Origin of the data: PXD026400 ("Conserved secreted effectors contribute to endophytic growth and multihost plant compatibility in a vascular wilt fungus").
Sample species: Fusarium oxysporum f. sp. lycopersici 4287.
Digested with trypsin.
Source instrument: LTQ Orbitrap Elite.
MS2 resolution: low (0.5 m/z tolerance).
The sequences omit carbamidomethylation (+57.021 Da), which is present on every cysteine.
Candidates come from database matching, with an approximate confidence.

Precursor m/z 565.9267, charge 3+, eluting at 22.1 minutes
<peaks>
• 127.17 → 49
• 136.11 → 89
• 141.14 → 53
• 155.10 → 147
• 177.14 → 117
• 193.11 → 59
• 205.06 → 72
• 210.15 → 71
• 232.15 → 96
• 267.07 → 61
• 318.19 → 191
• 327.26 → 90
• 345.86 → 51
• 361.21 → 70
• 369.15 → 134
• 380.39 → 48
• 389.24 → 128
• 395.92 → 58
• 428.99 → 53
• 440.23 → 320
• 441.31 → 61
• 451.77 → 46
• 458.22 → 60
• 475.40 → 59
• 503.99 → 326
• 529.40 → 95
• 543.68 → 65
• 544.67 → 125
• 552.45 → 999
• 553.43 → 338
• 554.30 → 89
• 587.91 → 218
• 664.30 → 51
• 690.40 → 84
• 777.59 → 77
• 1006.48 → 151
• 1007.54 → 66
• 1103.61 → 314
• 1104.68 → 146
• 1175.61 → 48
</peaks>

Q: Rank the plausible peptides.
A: {"M[+15.9949]GPGYAPGGDSHLAHGR": "confident, 98%"}

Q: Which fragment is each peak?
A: 136.11: imm Y | 177.14: a2 | 205.06: b2 | 232.15: y2 | 369.15: y3 | 389.24: y7++ | 440.23: y4 | 441.31: y4 13C | 475.40: y9++ | 503.99: y10++ or b11++ | 552.45: y11++ | 587.91: y12++ | 664.30: b14++ | 690.40: y6 | 777.59: y7 | 1006.48: y10 or b11 | 1103.61: y11 | 1104.68: y11 13C